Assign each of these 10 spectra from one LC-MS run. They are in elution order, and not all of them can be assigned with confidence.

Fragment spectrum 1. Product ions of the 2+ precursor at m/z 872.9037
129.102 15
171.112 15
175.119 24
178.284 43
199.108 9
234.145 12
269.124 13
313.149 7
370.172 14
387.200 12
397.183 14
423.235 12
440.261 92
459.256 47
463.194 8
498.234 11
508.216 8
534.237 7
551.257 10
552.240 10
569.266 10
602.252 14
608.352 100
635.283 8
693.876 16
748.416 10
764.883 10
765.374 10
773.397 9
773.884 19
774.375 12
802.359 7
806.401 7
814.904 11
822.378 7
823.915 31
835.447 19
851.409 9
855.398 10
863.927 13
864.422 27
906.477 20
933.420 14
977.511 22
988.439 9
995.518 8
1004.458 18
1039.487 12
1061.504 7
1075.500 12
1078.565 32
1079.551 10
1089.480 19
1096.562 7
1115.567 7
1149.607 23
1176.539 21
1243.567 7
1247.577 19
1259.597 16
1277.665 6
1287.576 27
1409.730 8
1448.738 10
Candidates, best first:
* TPGNQATAASGT[+79.9663]PAPPAR - good
* TPGNQATAAS[+79.9663]GTPAPPAR - speculative
Same sequence; the site is what is uncertain.
Matched peaks for the leading candidate:
| m/z | ion |
|---|---|
| 608.352 | y6 |
| 440.261 | y4 |
| 1078.565 | y12-H3PO4 |
| 823.915 | precursor-H3PO4²⁺ |
| 175.119 | y1 |
| 1149.607 | y13-H3PO4 |
| 977.511 | y11-H3PO4 |
| 1176.539 | y12 |
| 906.477 | y10-H3PO4 |
| 835.447 | y9-H3PO4 |
| 1247.577 | y13 |
| 1004.458 | y10 |
| 171.112 | a2 |
| 397.183 | PGNQ internal |
| 370.172 | b4 |
| 933.420 | y9 |
| 269.124 | PGN internal |
| 1075.500 | y11 |
| 423.235 | y4-NH3 |
| 1039.487 | b12-H3PO4 |
| 498.234 | b5 |
| 552.240 | b6-NH3 |
| 569.266 | b6 |
| 748.416 | y8-H3PO4 |
| 551.257 | b6-H2O |
| 199.108 | b2 |
| 773.397 | y17-H3PO4²⁺ |
| 822.378 | y17²⁺ |
| 1277.665 | y14-H3PO4 |

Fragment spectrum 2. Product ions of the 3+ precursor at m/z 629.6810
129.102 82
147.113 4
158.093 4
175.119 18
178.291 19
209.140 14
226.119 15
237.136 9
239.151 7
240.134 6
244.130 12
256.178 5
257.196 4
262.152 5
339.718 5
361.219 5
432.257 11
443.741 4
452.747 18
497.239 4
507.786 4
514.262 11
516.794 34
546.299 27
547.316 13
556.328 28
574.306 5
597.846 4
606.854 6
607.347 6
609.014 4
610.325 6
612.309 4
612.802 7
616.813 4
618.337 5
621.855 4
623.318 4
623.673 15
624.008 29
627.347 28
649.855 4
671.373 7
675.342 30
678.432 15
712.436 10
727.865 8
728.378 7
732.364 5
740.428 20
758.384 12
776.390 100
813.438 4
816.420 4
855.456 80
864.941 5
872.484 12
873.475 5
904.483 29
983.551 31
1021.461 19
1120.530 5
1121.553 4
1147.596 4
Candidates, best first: unassigned

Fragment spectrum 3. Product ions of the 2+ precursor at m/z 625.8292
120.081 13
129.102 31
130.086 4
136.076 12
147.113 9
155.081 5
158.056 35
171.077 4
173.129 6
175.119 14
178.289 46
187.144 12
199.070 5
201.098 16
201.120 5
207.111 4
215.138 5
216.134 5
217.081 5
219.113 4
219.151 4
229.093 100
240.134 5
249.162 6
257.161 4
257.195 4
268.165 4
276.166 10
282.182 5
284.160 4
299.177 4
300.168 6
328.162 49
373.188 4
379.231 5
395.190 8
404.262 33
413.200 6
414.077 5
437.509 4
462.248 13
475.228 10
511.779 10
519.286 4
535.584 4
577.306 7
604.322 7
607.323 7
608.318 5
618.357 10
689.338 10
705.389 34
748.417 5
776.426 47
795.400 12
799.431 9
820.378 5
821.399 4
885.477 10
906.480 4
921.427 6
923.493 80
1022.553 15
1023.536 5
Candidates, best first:
* [+43.0058]-GGAVFASVDTRK - good
Matched peaks:
| m/z | ion |
|---|---|
| 229.093 | b3 |
| 923.493 | y8 |
| 328.162 | b4 |
| 776.426 | y7 |
| 158.056 | b2 |
| 705.389 | y6 |
| 404.262 | y3 |
| 129.102 | y1-H2O |
| 201.098 | a3 |
| 1022.553 | y9 |
| 120.081 | F immonium |
| 462.248 | y8²⁺ |
| 618.357 | y5 |
| 511.779 | y9²⁺ |
| 475.228 | b5 |
| 147.113 | y1 |
| 300.168 | a4 |
| 217.081 | DT internal |
| 199.070 | DT-H2O internal |
| 219.113 | FA internal |
| 519.286 | y4 |
| 130.086 | y1-NH3 |

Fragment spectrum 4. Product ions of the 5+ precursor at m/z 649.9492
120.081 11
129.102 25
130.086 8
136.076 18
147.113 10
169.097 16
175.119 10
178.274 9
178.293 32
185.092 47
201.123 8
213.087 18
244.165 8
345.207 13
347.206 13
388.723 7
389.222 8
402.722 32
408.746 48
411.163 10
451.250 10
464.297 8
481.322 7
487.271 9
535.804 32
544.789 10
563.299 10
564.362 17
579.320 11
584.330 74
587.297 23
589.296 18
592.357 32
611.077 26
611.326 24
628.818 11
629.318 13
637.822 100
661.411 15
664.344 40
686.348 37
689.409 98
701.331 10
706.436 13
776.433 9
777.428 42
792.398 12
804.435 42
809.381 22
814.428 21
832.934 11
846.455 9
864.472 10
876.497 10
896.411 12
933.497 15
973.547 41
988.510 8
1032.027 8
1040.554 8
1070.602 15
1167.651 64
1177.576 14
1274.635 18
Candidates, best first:
* DPPRLPQPPALSPTSLHSADPPPVLTMERK as its M+1 isotope - good
Matched peaks:
| m/z | ion |
|---|---|
| 689.409 | PPRLPQ internal |
| 584.330 | y10²⁺ |
| 1167.651 | y10 |
| 185.092 | a2 |
| 804.435 | b7 |
| 777.428 | y6 |
| 973.547 | y8 |
| 664.344 | y5 |
| 592.357 | PRLPQ internal |
| 402.722 | b7²⁺ |
| 535.804 | y9²⁺ |
| 129.102 | y1-H2O |
| 814.428 | y23³⁺ |
| 213.087 | b2 |
| 169.097 | PA internal |
| 1070.602 | y9 |
| 579.320 | b5 |
| 563.299 | y4 |
| 411.163 | HSAD internal |
| 876.497 | y7 |
| 147.113 | y1 |
| 451.250 | b8²⁺ |
| 1032.027 | y19²⁺ |
| 130.086 | y1-NH3 |
| 988.510 | y18²⁺ |
| 201.123 | LS internal |
| 464.297 | PPRL internal |
| 389.222 | y6²⁺ |

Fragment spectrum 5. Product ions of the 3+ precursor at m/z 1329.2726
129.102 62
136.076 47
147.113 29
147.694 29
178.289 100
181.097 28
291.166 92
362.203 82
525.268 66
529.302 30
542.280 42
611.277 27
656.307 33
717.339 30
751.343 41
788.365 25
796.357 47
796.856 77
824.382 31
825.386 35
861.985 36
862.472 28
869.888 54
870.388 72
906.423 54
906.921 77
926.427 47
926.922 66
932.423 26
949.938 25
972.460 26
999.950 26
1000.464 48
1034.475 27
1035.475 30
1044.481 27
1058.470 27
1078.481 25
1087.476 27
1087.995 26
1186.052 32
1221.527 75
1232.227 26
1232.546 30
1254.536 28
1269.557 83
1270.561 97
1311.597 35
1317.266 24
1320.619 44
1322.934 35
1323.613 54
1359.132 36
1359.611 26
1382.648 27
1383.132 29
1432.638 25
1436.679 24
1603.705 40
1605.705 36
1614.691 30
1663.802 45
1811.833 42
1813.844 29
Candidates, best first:
* YQHDDGRVSYPLC[+57.0215]FIFSSPVGC[+57.0215]KPEQQMMYAGSK as its M+3 isotope - fair
Matched peaks:
| m/z | ion |
|---|---|
| 1270.561 | y11 M+1 |
| 291.166 | y3 |
| 1269.557 | y11 |
| 362.203 | y4 |
| 796.856 | b13²⁺ M+1 |
| 1221.527 | b10 |
| 870.388 | b14²⁺ M+1 |
| 926.922 | b15²⁺ M+1 |
| 525.268 | y5 |
| 129.102 | y1-H2O |
| 869.888 | b14²⁺ |
| 796.357 | b13²⁺ |
| 926.427 | b15²⁺ |
| 136.076 | Y immonium |
| 656.307 | y6 |
| 1614.691 | y14 |
| 147.113 | y1 |
| 1058.470 | b9 |
| 611.277 | b10²⁺ |
| 1034.475 | b17-H2O²⁺ |
| 999.950 | b16²⁺ |
| 1078.481 | b18-NH3²⁺ |

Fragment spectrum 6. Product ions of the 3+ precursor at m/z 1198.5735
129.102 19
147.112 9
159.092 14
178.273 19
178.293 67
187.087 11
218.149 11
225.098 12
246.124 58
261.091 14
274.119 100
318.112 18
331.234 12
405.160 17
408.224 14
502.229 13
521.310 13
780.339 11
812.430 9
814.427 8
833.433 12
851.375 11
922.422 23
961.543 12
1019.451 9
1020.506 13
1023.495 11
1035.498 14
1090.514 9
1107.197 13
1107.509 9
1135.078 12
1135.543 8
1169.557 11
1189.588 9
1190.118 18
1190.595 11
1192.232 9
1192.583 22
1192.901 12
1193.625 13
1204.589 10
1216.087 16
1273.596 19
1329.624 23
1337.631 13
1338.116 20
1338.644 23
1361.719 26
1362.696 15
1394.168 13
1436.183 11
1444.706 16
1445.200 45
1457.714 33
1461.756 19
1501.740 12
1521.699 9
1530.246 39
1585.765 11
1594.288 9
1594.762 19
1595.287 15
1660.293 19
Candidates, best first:
* SWMEGLTLQDYSEHC[+57.0215]KHNESVVKEMLELAK as its M+2 isotope - fair
* SWMEGLTLQ[+0.9840]DYSEHC[+57.0215]KHNESVVKEMLELAK as its M+1 isotope - speculative
The extra dalton could be deamidation or an isotope peak.
Matched peaks for the leading candidate:
| m/z | ion |
|---|---|
| 274.119 | b2 |
| 246.124 | a2 |
| 1445.200 | y24²⁺ M+1 |
| 129.102 | y1-H2O |
| 1273.596 | y21²⁺ |
| 318.112 | MEG internal |
| 405.160 | b3 |
| 1216.087 | y20²⁺ |
| 1444.706 | y24²⁺ |
| 159.092 | W immonium |
| 408.224 | y7-H2O²⁺ |
| 1394.168 | y23²⁺ |
| 1337.631 | y22²⁺ |
| 331.234 | y3 |
| 961.543 | y8 |
| 833.433 | y7 |
| 218.149 | y2 |
| 1436.183 | y24-NH3²⁺ |
| 1585.765 | y27-NH3²⁺ |
| 1192.232 | precursor-NH3³⁺ |
| 147.112 | y1 |
| 1594.288 | y27²⁺ |

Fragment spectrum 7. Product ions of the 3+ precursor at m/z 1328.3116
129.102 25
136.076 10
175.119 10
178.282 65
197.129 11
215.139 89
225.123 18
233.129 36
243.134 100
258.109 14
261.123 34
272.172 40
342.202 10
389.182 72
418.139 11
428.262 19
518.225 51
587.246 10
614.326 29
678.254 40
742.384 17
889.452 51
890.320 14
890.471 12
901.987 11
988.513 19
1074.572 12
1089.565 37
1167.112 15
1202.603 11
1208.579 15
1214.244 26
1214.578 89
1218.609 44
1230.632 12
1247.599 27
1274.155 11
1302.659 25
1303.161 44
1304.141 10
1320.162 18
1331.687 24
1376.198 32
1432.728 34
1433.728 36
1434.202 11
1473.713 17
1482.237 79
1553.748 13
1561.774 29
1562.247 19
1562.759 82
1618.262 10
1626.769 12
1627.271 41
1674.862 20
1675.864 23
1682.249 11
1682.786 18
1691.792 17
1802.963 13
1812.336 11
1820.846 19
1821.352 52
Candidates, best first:
* EIVPYQEC[+57.0215]PDFGSGAGQSASVKLETLETVFQGEGVPR as its M+1 isotope - firm
Matched peaks:
| m/z | ion |
|---|---|
| 243.134 | b2 |
| 1214.578 | y34³⁺ M+1 |
| 215.139 | a2 |
| 1562.759 | y30²⁺ M+1 |
| 1482.237 | y29²⁺ |
| 389.182 | PYQ internal |
| 1821.352 | y34²⁺ M+1 |
| 889.452 | y8 |
| 518.225 | PYQE internal |
| 1303.161 | y26²⁺ M+1 |
| 1218.609 | y11 |
| 1627.271 | y31²⁺ M+1 |
| 272.172 | y2 |
| 678.254 | PYQEC[+57.0215] internal |
| 1089.565 | y10 |
| 233.129 | PY-CO internal |
| 1433.728 | y28²⁺ |
| 261.123 | PY internal |
| 1432.728 | y13 |
| 1376.198 | y27²⁺ |
| 614.326 | y6 |
| 1561.774 | y14 |
| 1214.244 | y34³⁺ |
| 1302.659 | y26²⁺ |
| 1331.687 | y12 |
| 1675.864 | y15 M+1 |
| 1674.862 | y15 |
| 428.262 | y4 |
| 988.513 | y9 |
| 1562.247 | y30²⁺ |
| 1820.846 | y34²⁺ |
| 225.123 | b2-H2O |
| 1473.713 | y29-NH3²⁺ |
| 742.384 | y7 |
| 258.109 | QE internal |
| 1802.963 | y16 |
| 1553.748 | y30-NH3²⁺ |
| 1626.769 | y31²⁺ |
| 1230.632 | y24²⁺ |
| 1274.155 | y25²⁺ |
| 418.139 | QEC[+57.0215] internal |
| 901.987 | y16²⁺ |
| 197.129 | VP internal |
| 1812.336 | y34-NH3²⁺ |
| 1618.262 | y31-NH3²⁺ |
| 175.119 | y1 |
| 136.076 | Y immonium |
| 342.202 | b3 |

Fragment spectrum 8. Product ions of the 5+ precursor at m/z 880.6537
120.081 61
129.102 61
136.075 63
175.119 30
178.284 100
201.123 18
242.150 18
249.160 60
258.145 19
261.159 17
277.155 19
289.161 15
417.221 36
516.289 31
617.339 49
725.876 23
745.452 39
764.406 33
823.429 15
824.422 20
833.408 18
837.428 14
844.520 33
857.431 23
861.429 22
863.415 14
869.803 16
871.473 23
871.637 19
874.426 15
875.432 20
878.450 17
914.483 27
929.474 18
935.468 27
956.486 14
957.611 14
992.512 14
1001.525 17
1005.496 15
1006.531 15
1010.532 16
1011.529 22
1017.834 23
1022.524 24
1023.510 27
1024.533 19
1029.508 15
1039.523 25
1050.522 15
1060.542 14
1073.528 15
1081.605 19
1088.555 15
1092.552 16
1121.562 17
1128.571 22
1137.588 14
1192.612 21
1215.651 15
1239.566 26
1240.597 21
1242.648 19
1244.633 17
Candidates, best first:
* LYGVQFHPEVGLTENGKVILKNFLYDIAGC[+57.0215]SGNFTVQNR as its M+1 isotope - good
Matched peaks:
| m/z | ion |
|---|---|
| 136.075 | Y immonium |
| 120.081 | F immonium |
| 249.160 | a2 |
| 617.339 | y5 |
| 417.221 | y3 |
| 764.406 | y6 |
| 516.289 | y4 |
| 175.119 | y1 |
| 935.468 | y8 |
| 1239.566 | y11 |
| 861.429 | y7-NH3 |
| 277.155 | b2 |
| 242.150 | IAG internal |
| 878.450 | y7 |
| 289.161 | y2 |

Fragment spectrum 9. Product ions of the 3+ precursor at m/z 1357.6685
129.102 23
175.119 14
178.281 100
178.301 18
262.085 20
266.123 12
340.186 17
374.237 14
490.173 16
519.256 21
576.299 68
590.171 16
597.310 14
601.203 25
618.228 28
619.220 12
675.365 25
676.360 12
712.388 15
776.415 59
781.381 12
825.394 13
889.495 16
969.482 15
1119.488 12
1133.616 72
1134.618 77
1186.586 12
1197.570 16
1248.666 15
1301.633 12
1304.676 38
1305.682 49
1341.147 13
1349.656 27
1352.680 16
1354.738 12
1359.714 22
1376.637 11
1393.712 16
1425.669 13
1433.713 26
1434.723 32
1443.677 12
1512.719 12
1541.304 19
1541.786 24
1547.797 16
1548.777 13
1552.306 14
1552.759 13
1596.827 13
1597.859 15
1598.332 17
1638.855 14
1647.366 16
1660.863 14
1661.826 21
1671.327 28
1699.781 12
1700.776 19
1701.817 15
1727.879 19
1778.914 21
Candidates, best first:
* C[+57.0215]TNNQLGDVTALHQFPELEELNLEGNPFLTVSDNLK as its M+1 isotope - fair
* C[+57.0215]TNNQLGDVTALHQFPELEELNLEGN[+0.9840]PFLTVSDNLK - speculative
The extra dalton could be deamidation or an isotope peak.
Matched peaks for the leading candidate:
| m/z | ion |
|---|---|
| 1134.618 | y10 M+1 |
| 1133.616 | y10 |
| 576.299 | y5 |
| 776.415 | y7 |
| 1305.682 | y12 M+1 |
| 1304.676 | y12 |
| 1434.723 | y13 M+1 |
| 618.228 | b5 |
| 1433.713 | y13 |
| 675.365 | y6 |
| 601.203 | b5-NH3 |
| 129.102 | y1-H2O |
| 1661.826 | y30-NH3²⁺ |
| 262.085 | b2 |
| 1700.776 | b15 M+1 |
| 340.186 | PEL internal |
| 490.173 | b4 |
| 889.495 | y8 |
| 374.237 | y3 |
| 1660.863 | y15 |
| 1699.781 | b15 |

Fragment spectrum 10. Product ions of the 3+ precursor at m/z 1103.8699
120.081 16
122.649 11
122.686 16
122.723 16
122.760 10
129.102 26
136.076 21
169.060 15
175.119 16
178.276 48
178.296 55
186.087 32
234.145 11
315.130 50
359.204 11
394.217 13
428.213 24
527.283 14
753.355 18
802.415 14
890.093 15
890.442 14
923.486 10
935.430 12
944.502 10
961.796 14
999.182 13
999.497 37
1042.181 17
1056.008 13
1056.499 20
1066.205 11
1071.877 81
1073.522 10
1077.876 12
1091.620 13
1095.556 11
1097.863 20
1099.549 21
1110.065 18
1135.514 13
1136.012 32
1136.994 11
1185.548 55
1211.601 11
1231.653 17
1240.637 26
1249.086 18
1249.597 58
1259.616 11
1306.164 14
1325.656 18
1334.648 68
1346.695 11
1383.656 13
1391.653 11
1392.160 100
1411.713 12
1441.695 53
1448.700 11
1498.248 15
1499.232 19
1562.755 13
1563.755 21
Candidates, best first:
* GQELVDGLKVC[+57.0215]LQAALRAWSGC[+57.0215]N[+0.9840]EYMPSR - tentative
* GQELVDGLKVC[+57.0215]LQ[+0.9840]AALRAWSGC[+57.0215]NEYMPSR - speculative
Same sequence; the site is what is uncertain.
Matched peaks for the leading candidate:
| m/z | ion |
|---|---|
| 1392.160 | y24²⁺ |
| 1334.648 | y23²⁺ |
| 1249.597 | y21²⁺ |
| 1185.548 | y20²⁺ |
| 1441.695 | y25²⁺ |
| 315.130 | b3 |
| 186.087 | b2 |
| 1136.012 | y19²⁺ |
| 428.213 | b4 |
| 136.076 | Y immonium |
| 1097.863 | precursor-H2O³⁺ |
| 1325.656 | y23-H2O²⁺ |
| 1042.181 | y27³⁺ |
| 175.119 | y1 |
| 169.060 | b2-NH3 |
| 1498.248 | y26²⁺ |
| 527.283 | b5 |
| 1562.755 | y27²⁺ |
| 1383.656 | y24-NH3²⁺ |
| 1056.008 | y18²⁺ |
| 935.430 | y16²⁺ |
| 359.204 | y3 |
| 923.486 | b9-NH3 |

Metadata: The sample under study is from Mus musculus. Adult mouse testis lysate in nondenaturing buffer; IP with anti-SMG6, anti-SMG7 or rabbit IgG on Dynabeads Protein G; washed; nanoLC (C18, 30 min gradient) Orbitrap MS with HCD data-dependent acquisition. Experimental condition: material: chromatoid body from testis; genotype: control (Smg6 floxed, Ngn3-Cre negative); extract: DDX4 immunoprecipitation (chromatoid body isolation). Enzymatic digestion was performed using trypsin. Mass spectrometer: LTQ Orbitrap Elite. Fragmentation method: HCD.